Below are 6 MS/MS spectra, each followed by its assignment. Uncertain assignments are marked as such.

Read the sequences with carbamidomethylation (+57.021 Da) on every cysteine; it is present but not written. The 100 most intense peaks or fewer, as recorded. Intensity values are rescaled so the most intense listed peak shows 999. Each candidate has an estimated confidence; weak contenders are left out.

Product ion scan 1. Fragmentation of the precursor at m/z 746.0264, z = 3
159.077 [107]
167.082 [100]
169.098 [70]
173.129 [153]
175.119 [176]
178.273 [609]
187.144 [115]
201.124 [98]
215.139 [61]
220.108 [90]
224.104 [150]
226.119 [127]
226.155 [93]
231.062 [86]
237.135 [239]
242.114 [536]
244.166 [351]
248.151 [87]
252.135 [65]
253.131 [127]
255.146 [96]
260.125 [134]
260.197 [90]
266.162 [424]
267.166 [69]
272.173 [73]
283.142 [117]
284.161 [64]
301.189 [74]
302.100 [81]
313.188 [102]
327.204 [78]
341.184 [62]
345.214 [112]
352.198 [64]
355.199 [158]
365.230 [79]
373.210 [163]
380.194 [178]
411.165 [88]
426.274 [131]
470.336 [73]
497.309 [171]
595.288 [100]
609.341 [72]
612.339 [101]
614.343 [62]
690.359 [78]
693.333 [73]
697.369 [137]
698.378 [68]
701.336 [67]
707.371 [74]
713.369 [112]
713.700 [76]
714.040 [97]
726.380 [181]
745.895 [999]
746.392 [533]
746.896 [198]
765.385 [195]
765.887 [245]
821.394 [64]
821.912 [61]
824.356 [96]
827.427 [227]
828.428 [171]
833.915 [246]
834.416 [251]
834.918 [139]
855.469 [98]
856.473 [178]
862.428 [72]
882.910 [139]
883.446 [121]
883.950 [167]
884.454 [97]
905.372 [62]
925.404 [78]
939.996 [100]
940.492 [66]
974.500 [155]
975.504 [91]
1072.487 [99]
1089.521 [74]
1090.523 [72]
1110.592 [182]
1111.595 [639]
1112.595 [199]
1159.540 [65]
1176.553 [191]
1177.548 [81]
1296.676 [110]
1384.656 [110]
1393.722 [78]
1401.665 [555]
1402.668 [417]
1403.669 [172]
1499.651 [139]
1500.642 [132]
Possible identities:
1. ASTLVHKPQSDFTNDALS[Phospho]PK [high, 99%]
Fragment ions: b2 159.08, TL-CO internal 187.14, TL internal 215.14, PQ internal 226.12, y2-H2O 226.16, VH internal 237.14, b3-H2O 242.11, y2 244.17, b3 260.13, HK internal 266.16, HK internal M+1 267.17, y3-H3PO4 313.19, a4 345.21, b4-H2O 355.20, VHK internal 365.23, b4 373.21, y3 411.17, y4-H3PO4 426.27, y5-H3PO4 497.31, y5 595.29, b6 609.34, y6-H3PO4 612.34, y18³⁺ 693.33, y13-H3PO4²⁺ 701.34, precursor-H3PO4³⁺ 713.37, precursor-H3PO4³⁺ M+1 713.70, precursor-H3PO4³⁺ M+2 714.04, y7-H3PO4 726.38, y14-H3PO4²⁺ 765.39, y14-H3PO4²⁺ M+1 765.89, b15²⁺ 821.39, y7 824.36, y8-H3PO4 827.43, y8-H3PO4 M+1 828.43, y15-H3PO4²⁺ 833.92, y15-H3PO4²⁺ M+1 834.42, y15-H3PO4²⁺ M+2 834.92, y15²⁺ 882.91, y16-H3PO4²⁺ 883.45, y16-H3PO4²⁺ M+1 883.95, y16-H3PO4²⁺ M+2 884.45, y8 925.40, y17-H3PO4²⁺ 940.00, y17-H3PO4²⁺ M+1 940.49, y9-H3PO4 974.50, y9-H3PO4 M+1 975.50, y9 1072.49, y10-H3PO4 1089.52, y10-H3PO4 M+1 1090.52, y11-H3PO4 1176.55, y11-H3PO4 M+1 1177.55, y13-H3PO4 1401.67, y13-H3PO4 M+1 1402.67, y13-H3PO4 M+2 1403.67, y13 1499.65, y13 M+1 1500.64

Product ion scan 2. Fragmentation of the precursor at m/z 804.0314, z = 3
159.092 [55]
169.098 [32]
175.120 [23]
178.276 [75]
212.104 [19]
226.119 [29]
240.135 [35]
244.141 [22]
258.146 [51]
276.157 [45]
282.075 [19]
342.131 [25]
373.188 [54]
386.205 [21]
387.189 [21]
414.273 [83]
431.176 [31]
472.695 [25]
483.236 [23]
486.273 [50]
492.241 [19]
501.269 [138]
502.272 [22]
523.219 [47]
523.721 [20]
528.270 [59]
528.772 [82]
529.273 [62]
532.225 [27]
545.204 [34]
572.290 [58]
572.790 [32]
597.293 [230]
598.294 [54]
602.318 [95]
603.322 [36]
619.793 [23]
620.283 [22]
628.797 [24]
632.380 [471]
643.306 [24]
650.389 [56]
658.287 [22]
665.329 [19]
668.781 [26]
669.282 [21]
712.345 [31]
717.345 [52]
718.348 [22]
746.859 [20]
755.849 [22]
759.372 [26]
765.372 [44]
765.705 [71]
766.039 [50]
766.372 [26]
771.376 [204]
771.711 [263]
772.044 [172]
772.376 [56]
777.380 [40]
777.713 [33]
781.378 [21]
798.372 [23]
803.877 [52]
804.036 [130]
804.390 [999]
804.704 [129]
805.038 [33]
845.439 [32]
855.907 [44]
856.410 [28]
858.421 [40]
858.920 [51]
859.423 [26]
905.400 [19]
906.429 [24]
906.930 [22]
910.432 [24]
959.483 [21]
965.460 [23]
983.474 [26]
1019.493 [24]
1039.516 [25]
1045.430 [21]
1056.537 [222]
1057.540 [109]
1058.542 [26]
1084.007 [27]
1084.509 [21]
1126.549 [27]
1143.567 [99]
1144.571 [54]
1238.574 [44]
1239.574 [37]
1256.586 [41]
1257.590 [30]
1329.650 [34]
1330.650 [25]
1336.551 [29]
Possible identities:
1. SRFHS[Phospho]PSTTWSPNKDTPQEK [high, 98%]
Fragment ions: Imm-W 159.09, PN internal 212.10, PQ internal 226.12, b2 244.14, y2-H2O 258.15, y2 276.16, y3-H2O 386.21, y3-NH3 387.19, b7-H2O²⁺ 431.18, b9-H3PO4²⁺ 492.24, y4 501.27, y4 M+1 502.27, b4 528.27, y9²⁺ 528.77, y9²⁺ M+1 529.27, b9-H2O²⁺ 532.23, y10²⁺ 572.29, y10²⁺ M+1 572.79, b5-H3PO4 597.29, b5-H3PO4 M+1 598.29, y5 602.32, y5 M+1 603.32, b11-H3PO4²⁺ 628.80, y11²⁺ 665.33, b11-H2O²⁺ 668.78, b11-H2O²⁺ M+1 669.28, y6 717.35, y6 M+1 718.35, precursor-H3PO4³⁺ 771.38, precursor-H3PO4³⁺ M+1 771.71, precursor-H3PO4³⁺ M+2 772.04, precursor-H3PO4³⁺ M+3 772.38, b7-H3PO4 781.38, precursor³⁺ 804.04, y7 845.44, b15-H3PO4²⁺ 855.91, b15-H3PO4²⁺ M+1 856.41, y15²⁺ 858.42, y15²⁺ M+1 858.92, y15²⁺ M+2 859.42, b16-H3PO4²⁺ 906.43, b16-H3PO4²⁺ M+1 906.93, y8 959.48, b9-H3PO4 983.47, y9-NH3 1039.52, y9 1056.54, y9 M+1 1057.54, y9 M+2 1058.54, y10-NH3 1126.55, y10 1143.57, y10 M+1 1144.57, b11-H3PO4 1256.59, b11-H3PO4 M+1 1257.59, y11 1329.65, y11 M+1 1330.65, b11-H2O 1336.55

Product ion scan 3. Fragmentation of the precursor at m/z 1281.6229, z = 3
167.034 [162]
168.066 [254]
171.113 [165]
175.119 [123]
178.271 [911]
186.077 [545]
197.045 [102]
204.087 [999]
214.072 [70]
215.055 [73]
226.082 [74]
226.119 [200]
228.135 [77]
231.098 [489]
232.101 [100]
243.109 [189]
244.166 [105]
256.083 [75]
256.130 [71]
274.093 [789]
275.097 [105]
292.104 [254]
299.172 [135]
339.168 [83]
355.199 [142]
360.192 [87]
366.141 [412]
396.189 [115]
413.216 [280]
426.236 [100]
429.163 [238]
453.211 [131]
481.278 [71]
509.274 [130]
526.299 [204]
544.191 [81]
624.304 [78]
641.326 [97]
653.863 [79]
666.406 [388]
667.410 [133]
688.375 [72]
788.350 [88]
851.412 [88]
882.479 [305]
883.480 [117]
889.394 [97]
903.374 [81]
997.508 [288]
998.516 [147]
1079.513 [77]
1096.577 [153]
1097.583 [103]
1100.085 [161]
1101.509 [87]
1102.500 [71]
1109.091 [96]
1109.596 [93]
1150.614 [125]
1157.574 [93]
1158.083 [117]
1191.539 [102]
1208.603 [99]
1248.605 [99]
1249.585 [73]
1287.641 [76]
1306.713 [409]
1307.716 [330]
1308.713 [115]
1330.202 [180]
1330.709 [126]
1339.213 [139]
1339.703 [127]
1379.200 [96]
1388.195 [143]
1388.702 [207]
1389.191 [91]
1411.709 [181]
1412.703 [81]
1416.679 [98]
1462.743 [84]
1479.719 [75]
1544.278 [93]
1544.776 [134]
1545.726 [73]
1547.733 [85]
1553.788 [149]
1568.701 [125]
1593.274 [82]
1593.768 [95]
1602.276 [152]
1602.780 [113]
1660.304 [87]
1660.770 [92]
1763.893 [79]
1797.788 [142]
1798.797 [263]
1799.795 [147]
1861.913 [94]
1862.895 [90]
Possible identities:
1. GIQNIDPESDPYVTPGSVLGGTATS[Phospho]PIVDTDHQLLR [fairly high, 85%]
2. GIQNIDPESDPYVTPGS[Phospho]VLGGTATSPIVDTDHQLLR [very low, 5%]
Fragment ions (best match): b2 171.11, y1 175.12, LGG internal 228.14, TPG internal 256.13, b3 299.17, VTPG internal 355.20, PYV internal 360.19, b4-NH3 396.19, b4 413.22, DPES internal 429.16, b5-NH3 509.27, b5 526.30, b6-NH3 624.30, b6 641.33, y11²⁺ 653.86, y5 666.41, y5 M+1 667.41, y12-H3PO4²⁺ 688.38, y7 882.48, y7 M+1 883.48, y8 997.51, y8 M+1 998.52, y9 1096.58, y9 M+1 1097.58, y22²⁺ 1157.57, y22²⁺ M+1 1158.08, y11 1306.71, y11 M+1 1307.72, y11 M+2 1308.71, y28-H2O²⁺ 1479.72

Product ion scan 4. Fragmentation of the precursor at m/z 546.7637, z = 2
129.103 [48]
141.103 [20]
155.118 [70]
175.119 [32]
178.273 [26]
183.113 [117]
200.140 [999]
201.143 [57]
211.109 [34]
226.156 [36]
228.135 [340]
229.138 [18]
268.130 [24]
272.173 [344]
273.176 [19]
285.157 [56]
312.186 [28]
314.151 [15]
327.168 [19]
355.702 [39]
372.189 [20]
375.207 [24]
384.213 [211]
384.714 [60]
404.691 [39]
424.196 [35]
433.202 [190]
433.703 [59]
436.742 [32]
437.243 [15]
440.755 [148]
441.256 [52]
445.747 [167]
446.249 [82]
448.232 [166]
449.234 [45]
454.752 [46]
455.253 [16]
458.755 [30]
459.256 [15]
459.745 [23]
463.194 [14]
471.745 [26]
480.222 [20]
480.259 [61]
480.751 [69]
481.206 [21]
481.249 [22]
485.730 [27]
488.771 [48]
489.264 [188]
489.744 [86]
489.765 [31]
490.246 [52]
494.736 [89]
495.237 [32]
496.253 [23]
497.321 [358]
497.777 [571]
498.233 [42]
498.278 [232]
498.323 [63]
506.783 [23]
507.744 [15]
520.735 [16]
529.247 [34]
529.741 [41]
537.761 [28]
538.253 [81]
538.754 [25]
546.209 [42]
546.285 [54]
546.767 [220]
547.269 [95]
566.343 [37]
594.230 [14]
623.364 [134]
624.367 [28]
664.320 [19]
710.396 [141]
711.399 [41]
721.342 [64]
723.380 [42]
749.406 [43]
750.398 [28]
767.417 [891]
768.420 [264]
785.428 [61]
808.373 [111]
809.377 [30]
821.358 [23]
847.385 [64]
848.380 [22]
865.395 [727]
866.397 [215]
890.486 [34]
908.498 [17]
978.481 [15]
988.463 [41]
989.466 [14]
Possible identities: unassigned

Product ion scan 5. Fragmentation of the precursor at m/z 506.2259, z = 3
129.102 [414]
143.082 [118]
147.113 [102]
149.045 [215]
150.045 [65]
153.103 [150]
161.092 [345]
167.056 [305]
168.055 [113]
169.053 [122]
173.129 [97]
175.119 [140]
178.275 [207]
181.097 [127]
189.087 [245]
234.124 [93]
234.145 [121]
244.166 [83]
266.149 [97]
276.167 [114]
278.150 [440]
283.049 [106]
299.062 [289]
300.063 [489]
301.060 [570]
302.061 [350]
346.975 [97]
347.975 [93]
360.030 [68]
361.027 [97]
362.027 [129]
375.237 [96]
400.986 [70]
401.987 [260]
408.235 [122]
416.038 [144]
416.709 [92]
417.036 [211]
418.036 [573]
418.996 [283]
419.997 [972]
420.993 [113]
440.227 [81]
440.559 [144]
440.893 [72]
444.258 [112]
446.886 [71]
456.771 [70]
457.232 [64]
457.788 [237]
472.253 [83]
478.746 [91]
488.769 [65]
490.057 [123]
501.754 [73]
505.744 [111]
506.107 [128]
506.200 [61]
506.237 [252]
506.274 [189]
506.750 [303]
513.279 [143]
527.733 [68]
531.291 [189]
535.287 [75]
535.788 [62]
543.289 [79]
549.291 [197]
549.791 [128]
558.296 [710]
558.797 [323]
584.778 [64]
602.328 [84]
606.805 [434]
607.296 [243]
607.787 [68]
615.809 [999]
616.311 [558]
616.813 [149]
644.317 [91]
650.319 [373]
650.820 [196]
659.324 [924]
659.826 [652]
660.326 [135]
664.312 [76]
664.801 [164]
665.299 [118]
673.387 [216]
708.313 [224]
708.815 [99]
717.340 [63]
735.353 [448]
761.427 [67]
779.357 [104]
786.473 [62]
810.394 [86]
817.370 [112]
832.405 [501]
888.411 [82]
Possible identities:
1. TSDLRDEASS[Phospho]VTR [medium, 75%]
2. TSDLRDEAS[Phospho]SVTR [very low, 20%]
Fragment ions (best match): a2 161.09, y1 175.12, b2 189.09, y5-H3PO4²⁺ 266.15, y2 276.17, b5-H2O²⁺ 278.15, y3 375.24, y4-H3PO4 444.26, SDLR internal 472.25, y9-H3PO4²⁺ 501.75, y5-H3PO4 531.29, y10-H3PO4²⁺ 558.30, y10-H3PO4²⁺ M+1 558.80, y6-H3PO4 602.33, y11-H3PO4²⁺ 615.81, y11-H3PO4²⁺ M+1 616.31, y11-H3PO4²⁺ M+2 616.81, y12-H3PO4²⁺ 659.32, y12-H3PO4²⁺ M+1 659.83, y12-H3PO4²⁺ M+2 660.33, y11²⁺ 664.80, y11²⁺ M+1 665.30, y12²⁺ 708.31, y12²⁺ M+1 708.82, b7 817.37, b8 888.41

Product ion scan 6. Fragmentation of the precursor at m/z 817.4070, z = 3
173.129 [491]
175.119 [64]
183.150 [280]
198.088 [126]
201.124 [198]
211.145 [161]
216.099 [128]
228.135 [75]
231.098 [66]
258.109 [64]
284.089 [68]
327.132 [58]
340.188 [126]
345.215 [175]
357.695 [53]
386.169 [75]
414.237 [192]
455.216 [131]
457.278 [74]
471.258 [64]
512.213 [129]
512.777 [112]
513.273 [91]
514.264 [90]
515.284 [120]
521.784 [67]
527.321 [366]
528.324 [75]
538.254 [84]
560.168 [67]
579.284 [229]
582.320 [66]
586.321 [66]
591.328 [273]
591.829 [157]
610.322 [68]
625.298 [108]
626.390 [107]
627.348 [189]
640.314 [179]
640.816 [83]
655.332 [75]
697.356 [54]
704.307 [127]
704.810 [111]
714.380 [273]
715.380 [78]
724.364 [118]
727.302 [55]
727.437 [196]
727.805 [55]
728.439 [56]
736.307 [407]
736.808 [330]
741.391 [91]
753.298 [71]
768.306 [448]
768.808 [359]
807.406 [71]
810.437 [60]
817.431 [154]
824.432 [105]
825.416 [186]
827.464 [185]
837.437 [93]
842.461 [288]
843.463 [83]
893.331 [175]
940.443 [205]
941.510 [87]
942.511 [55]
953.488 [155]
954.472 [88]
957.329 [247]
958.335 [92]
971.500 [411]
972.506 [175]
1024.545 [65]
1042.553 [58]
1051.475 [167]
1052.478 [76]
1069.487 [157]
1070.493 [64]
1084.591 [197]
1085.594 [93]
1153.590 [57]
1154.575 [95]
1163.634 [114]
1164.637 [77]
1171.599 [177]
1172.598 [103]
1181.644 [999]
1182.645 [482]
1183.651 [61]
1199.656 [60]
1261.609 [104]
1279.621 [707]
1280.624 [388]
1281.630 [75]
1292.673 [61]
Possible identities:
1. TVKQEQINTEPLEDTVLS[Phospho]PTK [high, 99%]
Fragment ions: a2 173.13, PL-CO internal 183.15, NT-H2O internal 198.09, b2 201.12, PL internal 211.15, NT internal 216.10, IN internal 228.14, TE internal 231.10, QE internal 258.11, EPL internal 340.19, y3 345.22, b6²⁺ 357.70, QEQ internal 386.17, b7²⁺ 414.24, PLED internal 455.22, b4 457.28, b8²⁺ 471.26, y4 512.21, b9-H2O²⁺ 512.78, b9-H2O²⁺ M+1 513.27, KQEQ internal 514.26, b9²⁺ 521.78, y5-H3PO4 527.32, y5-H3PO4 M+1 528.32, b5 586.32, y11-H3PO4²⁺ 591.33, y11-H3PO4²⁺ M+1 591.83, y5 625.30, y6-H3PO4 626.39, y11²⁺ 640.31, y11²⁺ M+1 640.82, PLEDTV internal 655.33, b6-NH3 697.36, b6 714.38, b6 M+1 715.38, y6 724.36, y7-H3PO4 727.44, y7-H3PO4 M+1 728.44, y7-H2O 807.41, b7-NH3 810.44, y7 825.42, b7 827.46, y8-H3PO4 842.46, y8-H3PO4 M+1 843.46, y8 940.44, b8 941.51, b8 M+1 942.51, y9-H3PO4 971.50, y9-H3PO4 M+1 972.51, b9-H2O 1024.55, b9 1042.55, y9-H2O 1051.48, y9-H2O M+1 1052.48, y9 1069.49, y9 M+1 1070.49, y10-H3PO4 1084.59, y10-H3PO4 M+1 1085.59, b10-H2O 1153.59, b10-NH3 1154.58, b10 1171.60, b10 M+1 1172.60, y11-H3PO4 1181.64, y11-H3PO4 M+1 1182.65, y11-H3PO4 M+2 1183.65, y11-H2O 1261.61, y11 1279.62, y11 M+1 1280.62, y11 M+2 1281.63

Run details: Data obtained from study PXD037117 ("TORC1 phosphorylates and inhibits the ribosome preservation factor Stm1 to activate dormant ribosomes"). Species in the dataset: Saccharomyces cerevisiae and Homo sapiens. The instrument was Orbitrap Fusion Lumos.